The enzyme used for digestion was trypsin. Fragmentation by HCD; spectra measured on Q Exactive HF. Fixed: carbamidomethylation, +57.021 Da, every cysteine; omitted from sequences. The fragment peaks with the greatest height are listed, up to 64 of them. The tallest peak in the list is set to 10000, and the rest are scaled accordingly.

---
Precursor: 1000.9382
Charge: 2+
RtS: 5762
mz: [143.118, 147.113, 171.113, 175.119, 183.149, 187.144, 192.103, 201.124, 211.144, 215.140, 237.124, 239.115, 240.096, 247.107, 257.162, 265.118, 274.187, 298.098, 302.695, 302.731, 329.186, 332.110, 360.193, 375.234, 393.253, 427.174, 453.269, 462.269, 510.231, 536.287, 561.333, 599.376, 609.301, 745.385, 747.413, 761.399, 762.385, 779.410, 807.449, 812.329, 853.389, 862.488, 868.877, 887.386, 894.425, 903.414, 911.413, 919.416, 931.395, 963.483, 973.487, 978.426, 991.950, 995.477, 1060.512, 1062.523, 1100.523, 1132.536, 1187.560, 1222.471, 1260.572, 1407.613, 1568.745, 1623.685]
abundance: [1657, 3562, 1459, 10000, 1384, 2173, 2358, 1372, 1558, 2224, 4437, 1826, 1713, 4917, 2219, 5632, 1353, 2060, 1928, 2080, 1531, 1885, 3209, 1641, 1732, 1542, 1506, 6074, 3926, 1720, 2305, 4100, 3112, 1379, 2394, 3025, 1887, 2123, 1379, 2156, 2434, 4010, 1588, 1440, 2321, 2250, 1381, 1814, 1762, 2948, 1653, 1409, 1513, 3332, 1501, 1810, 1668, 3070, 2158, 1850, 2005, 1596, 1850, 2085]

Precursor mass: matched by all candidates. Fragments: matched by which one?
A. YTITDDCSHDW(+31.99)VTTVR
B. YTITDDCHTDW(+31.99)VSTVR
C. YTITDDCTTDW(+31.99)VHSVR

Candidate B, YTITDDCHTDW(+31.99)VSTVR. Ion types: b and y; matched: 10 for A, 16 for B and 9 for C.

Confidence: 0.90
Peak identities: y1 = 175.119, int. TI-CO = 187.144, int. TV = 201.124, int. TI = 215.140, a2 = 237.124, int. HT = 239.115, b2-H2O = 247.107, y2-NH3 = 257.162, b2 = 265.118, y2 = 274.187, int. CH = 298.098, int. TDD = 332.110, b3-H2O = 360.193, y3 = 375.234, y4 = 462.269, y5 = 561.333, y6-H2O = 761.399, y6-NH3 = 762.385, y6 = 779.410, y13²⁺ = 812.329, y14²⁺ = 868.877, y7 = 894.425, y15²⁺ = 919.416, precursor-H2O²⁺ = 991.950, y8 = 995.477, y9 = 1132.536, b10 = 1222.471, y11 = 1407.613, y13 = 1623.685